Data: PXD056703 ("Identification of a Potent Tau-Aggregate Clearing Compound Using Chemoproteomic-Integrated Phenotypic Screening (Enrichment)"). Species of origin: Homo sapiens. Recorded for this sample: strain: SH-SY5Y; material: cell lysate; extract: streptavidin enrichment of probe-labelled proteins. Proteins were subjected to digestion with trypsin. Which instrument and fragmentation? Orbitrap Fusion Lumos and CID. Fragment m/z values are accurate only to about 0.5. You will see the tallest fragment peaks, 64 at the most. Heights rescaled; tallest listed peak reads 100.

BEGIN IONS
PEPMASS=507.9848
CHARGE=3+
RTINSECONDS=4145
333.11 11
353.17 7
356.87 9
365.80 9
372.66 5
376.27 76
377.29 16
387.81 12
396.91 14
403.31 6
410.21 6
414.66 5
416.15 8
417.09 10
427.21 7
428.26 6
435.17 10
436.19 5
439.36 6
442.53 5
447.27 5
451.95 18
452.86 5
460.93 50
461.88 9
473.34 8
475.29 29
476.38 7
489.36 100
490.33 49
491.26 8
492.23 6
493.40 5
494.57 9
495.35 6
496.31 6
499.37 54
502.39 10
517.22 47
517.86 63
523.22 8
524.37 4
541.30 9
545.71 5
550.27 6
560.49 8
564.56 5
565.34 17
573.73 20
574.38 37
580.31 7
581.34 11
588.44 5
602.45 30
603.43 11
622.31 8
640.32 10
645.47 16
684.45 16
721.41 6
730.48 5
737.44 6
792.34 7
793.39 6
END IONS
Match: SK(tmt)EFAQIIK(tmt) [0.98]
Chemical formula: C65[13C]8H122N14[15N]2O18
Theoretical neutral mass: 1520.9332 Da
Precursor mass error: -0.4 ppm
Explained intensity: 49%
Bonds covered: 6 of 8
Order not fixed by the main ion series: S1-E3
Fragment ions: [(365.80, "y4^2+"), (376.27, "y1"), (377.29, "y1 13C"), (387.81, "b5-H2O^2+"), (396.91, "b5^2+"), (451.95, "b6-H2O^2+"), (460.93, "b6^2+"), (475.29, "y6^2+"), (489.36, "y2"), (517.22, "b7^2+"), (573.73, "b8^2+"), (574.38, "b3"), (602.45, "y3"), (603.43, "y3 13C"), (721.41, "b4"), (730.48, "y4"), (792.34, "b5")]